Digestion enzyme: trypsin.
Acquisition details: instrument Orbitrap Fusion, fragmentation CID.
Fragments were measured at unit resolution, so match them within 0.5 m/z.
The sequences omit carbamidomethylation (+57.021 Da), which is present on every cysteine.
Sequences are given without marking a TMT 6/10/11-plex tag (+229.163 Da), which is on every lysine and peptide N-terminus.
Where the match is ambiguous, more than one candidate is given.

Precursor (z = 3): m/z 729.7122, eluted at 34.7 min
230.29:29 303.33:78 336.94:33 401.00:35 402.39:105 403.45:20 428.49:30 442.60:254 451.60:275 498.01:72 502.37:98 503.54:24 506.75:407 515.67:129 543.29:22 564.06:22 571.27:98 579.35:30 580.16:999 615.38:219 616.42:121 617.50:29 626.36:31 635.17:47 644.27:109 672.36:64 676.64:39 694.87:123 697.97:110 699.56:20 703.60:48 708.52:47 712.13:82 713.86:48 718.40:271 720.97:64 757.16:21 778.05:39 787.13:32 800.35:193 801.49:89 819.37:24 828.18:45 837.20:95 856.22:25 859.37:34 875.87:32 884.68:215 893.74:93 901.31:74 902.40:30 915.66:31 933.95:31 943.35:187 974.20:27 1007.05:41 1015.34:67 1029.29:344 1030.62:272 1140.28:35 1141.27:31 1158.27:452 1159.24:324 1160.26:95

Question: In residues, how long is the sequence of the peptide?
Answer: 18 residues.

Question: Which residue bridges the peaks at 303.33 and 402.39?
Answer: Here the gap is 99.06, a match for valine (V) with its residue mass of 99.07.

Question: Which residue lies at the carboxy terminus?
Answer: Residue: arginine (R).

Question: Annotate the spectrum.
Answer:
ion	m/z
y2	303.33
y3	402.39
y7	859.37
y10	1158.27
y10++	580.16
y11++	644.27
b3	502.37
b4	615.38
b5	672.36
b6	800.35
b8	1029.29
b9++	564.06
b14++	837.20
b15++	893.74
b16++	943.35
b17++	1007.05
y10-NH3++ or y10-H2O++	571.27
b15-H2O++ or b7-NH3	884.68
y3 13C	403.45
b3 13C	503.54
b6 13C	801.49
y10 13C	1159.24

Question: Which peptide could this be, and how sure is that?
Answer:
#1 NSALGQTQPSDQDTLVQR - 99%

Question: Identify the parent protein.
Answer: PDZ and LIM domain protein 5 (PDLIM5, Q96HC4), residues 390 to 407.

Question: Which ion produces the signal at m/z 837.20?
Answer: m/z: 837.20 | Ion: b14++ | Description: the first 14 residues (NSALGQTQPSDQDT), charge 2+

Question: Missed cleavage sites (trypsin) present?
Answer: None present.

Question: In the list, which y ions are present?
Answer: y2, y3, y7, y10 and y11.